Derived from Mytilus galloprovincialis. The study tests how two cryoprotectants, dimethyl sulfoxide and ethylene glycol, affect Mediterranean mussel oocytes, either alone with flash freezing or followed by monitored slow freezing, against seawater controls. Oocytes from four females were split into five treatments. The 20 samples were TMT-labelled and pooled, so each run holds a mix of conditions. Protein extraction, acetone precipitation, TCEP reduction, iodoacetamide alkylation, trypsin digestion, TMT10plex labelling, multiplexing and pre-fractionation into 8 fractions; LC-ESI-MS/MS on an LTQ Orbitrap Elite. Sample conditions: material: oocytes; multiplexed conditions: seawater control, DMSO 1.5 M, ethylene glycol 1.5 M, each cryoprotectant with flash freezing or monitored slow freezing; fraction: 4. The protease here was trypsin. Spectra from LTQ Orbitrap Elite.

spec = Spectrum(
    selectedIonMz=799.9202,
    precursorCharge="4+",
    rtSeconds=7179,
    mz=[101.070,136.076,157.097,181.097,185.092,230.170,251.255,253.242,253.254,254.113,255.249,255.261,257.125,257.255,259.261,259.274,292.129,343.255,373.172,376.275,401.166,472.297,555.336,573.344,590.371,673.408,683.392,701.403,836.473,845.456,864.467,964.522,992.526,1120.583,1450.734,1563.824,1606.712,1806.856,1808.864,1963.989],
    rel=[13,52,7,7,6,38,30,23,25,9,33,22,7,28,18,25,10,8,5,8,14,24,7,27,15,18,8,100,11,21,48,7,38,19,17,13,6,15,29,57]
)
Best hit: (+229.16)-LETQYQQLPSSEITFSNRPENEK(+229.16)
ID confidence: 0.99
Modifications: a TMT 6/10/11-plex tag on the N-terminus and a TMT 6/10/11-plex tag on K23; Molecular formula: C134[13C]8H224N34[15N]2O47; Matched intensity: 64%; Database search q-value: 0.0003; Source protein: Vitellinogen open beta-sheet domain-containing protein (MGAL_10B011716, A0A8B6HL13); Residues: 1271-1293
Assignments:
Imm-Q 101.070
Imm-Y 136.076
int PS-CO 157.097
int PS 185.092
tag ion 230.170
int QQ 257.125
int QY 292.129
b(1) 343.255
y(1) 376.275
int PSSE 401.166
b(2) 472.297
b(3)-H2O 555.336
b(3) 573.344
a(4) 673.408
b(4)-H2O 683.392
b(4) 701.403
a(5) 836.473
y(5) 845.456
b(5) 864.467
b(6) 992.526
b(7) 1120.583
y(11) 1563.824
y(15) 1963.989